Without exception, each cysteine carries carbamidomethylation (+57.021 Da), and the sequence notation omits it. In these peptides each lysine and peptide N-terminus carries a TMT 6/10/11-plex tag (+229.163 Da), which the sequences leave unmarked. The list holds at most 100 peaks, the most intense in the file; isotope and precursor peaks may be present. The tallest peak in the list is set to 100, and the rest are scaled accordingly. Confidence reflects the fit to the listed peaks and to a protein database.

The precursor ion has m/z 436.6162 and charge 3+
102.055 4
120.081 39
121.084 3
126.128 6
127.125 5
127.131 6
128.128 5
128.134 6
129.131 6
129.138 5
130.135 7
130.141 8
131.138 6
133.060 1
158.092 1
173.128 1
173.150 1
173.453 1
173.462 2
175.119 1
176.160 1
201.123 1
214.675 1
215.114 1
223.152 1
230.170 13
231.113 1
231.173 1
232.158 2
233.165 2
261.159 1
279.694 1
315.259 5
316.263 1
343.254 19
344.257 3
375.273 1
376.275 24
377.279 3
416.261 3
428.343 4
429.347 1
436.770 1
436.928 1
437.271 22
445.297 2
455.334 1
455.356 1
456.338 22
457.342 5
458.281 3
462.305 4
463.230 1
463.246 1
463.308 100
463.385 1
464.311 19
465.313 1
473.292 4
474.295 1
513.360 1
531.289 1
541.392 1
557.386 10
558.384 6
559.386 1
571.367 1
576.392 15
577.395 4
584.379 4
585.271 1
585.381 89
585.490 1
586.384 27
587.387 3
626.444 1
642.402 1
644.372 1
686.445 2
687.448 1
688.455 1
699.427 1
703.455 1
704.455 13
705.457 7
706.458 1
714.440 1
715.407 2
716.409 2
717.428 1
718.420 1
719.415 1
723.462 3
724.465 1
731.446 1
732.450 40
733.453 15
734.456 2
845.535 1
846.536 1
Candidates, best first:
1) LIEFLSK, 99%
Formula: C57[13C]8H108N10[15N]2O15 | Monoisotopic mass: 1306.8266 Da | Share of listed intensity explained: 88% | Backbone bonds with an ion: 6 of 6 | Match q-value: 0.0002 | Order not shown by the fragments: none
Fragment ions: Imm-E 102.055 | Imm-F 120.081 | Imm-F 13C 121.084 | reporter 126.128 | reporter 127.125 | reporter 127.131 | reporter 128.128 | reporter 128.134 | reporter 129.131 | reporter 129.138 | reporter 130.135 | reporter 130.141 | reporter 131.138 | internal LS-CO 173.128 | internal LS 201.123 | y2-H2O++ 223.152 | cleaved tag 230.170 | cleaved tag 13C 231.173 | y2++ 232.158 | internal FL-CO 233.165 | internal FL 261.159 | y3-H2O++ 279.694 | a1 315.259 | a1 13C 316.263 | b1 343.254 | b1 13C 344.257 | y1 376.275 | y1 13C 377.279 | a2 428.343 | a2 13C 429.347 | y2-H2O 445.297 | b2 456.338 | b2 13C 457.342 | y2 463.308 | y2 13C 464.311 | y2 13C2 465.313 | a3 557.386 | y3-H2O 558.384 | y3-H2O 13C 559.386 | y3 576.392 | y3 13C 577.395 | b3 585.381 | b3 13C 586.384 | b3 13C2 587.387 | a4 704.455 | a4 13C 705.457 | a4 13C2 706.458 | b4-H2O 714.440 | y4 723.462 | y4 13C 724.465 | b4 732.450 | b4 13C 733.453 | b4 13C2 734.456 | b5 845.535 | b5 13C 846.536

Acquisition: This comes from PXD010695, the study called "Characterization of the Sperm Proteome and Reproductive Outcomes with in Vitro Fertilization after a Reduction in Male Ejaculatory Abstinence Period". In terms of species, the sample is from Homo sapiens. Recorded for this sample: material: sperm from semen; clinical group: normal. Protease used: trypsin. Instrument = Orbitrap Fusion; fragmentation = HCD.